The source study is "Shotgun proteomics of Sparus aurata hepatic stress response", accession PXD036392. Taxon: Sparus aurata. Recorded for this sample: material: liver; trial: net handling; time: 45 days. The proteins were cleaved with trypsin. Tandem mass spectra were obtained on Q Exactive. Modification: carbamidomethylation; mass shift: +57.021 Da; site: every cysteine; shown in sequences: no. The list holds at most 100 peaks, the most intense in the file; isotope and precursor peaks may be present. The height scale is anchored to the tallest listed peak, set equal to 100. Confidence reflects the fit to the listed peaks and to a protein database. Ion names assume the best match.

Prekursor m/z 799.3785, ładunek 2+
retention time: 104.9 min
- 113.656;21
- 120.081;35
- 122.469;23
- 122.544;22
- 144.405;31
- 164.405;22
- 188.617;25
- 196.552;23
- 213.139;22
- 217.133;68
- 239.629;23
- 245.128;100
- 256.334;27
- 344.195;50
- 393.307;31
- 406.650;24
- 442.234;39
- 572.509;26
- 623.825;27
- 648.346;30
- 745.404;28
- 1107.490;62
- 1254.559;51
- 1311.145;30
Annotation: 745.40 is y6 | 1107.49 is y9 +SDC | 1254.56 is y10 +F | 245.13 is b2 +PF | 344.20 is b3 +V | 217.13 is a2 | 120.08 is imm(F)
Best hit: PFVFSDCCTPVLR
Est. probability: 90%
Competing matches: n/a
Mods: only the fixed ones
Intensity explained: 47%
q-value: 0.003
From protein: Secernin-2 (SCRN2, A0A671TMF3)
Position in protein: 317-329
Organism: Sparus aurata